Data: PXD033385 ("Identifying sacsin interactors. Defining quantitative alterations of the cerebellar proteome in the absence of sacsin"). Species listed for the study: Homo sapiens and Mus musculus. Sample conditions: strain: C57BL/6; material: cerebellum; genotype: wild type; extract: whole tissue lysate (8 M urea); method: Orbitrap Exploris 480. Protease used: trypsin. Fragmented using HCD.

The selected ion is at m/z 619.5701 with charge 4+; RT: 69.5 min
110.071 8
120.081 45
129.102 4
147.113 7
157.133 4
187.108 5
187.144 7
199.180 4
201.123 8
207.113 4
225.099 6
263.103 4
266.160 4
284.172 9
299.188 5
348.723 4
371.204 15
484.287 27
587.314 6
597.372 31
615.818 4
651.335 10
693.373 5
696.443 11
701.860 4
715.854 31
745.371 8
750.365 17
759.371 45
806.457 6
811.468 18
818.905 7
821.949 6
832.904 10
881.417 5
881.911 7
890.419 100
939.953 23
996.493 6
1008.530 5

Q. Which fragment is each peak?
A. 110.071 -> immonium H; 120.081 -> immonium F; 129.102 -> y1-H2O; 147.113 -> y1; 201.123 -> int(LS); 225.099 -> int(SH); 263.103 -> int(FD); 266.160 -> y2-H2O; 284.172 -> y2; 299.188 -> y5++; 348.723 -> y6++; 371.204 -> y3; 484.287 -> y4; 587.314 -> b5; 597.372 -> y5; 615.818 -> b10++; 651.335 -> b11++; 696.443 -> y6; 715.854 -> b12++; 750.365 -> b13-H2O++; 759.371 -> b13++; 811.468 -> y7; 832.904 -> b14++; 881.417 -> b15-H2O++; 881.911 -> b15-NH3++; 890.419 -> b15++; 939.953 -> b16++; 996.493 -> b17++

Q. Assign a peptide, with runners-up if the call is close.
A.
* RLSTEEATRWAESFDVLLSHK, very high, 99%

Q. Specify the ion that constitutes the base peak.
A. The peak at m/z 890.419 is b15++: the first 15 residues (RLSTEEATRWAESFD), charge 2+.

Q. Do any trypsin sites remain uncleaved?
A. 2 found, after R1 and R9.

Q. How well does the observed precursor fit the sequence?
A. The theoretical m/z is 619.5711, which gives an error of -1.7 ppm.

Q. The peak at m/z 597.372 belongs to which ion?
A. Peak at m/z 597.372, assigned y5: the last 5 residues (LLSHK), charge 1+.